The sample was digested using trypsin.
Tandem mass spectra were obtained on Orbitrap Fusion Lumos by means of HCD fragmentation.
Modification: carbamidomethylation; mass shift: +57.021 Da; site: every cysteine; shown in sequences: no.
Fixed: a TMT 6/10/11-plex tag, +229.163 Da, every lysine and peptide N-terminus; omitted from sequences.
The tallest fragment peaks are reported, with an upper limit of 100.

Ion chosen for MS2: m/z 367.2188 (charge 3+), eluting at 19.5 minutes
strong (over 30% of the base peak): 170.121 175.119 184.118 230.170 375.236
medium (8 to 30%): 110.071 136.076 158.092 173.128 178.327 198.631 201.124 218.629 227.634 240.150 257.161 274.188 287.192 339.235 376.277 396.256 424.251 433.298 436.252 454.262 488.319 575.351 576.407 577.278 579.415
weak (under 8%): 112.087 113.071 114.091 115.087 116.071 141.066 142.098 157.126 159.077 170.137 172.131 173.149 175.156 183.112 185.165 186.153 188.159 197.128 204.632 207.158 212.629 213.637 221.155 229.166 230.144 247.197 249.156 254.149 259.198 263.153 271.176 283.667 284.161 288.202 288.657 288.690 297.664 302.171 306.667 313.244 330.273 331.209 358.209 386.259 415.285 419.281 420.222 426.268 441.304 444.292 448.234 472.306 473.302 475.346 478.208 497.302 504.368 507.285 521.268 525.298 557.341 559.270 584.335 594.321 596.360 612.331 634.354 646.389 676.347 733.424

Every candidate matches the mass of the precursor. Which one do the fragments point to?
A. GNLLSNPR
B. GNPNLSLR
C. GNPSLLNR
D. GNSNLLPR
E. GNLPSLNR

Candidate B: GNPNLSLR. How many b and y ions does each candidate match? 2 for A, 6 for B, 2 for C, 2 for D and 2 for E.

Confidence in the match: 0.98
Assigned peaks: 112.087 is immonium R-NH3; 158.092 is y1-NH3; 175.119 is y1; 230.170 is intact tag; 259.198 is a1; 271.176 is y2-NH3; 287.192 is b1; 288.202 is y2; 358.209 is y3-NH3; 375.236 is y3; 488.319 is y4; 584.335 is a4; 594.321 is b4-H2O; 612.331 is b4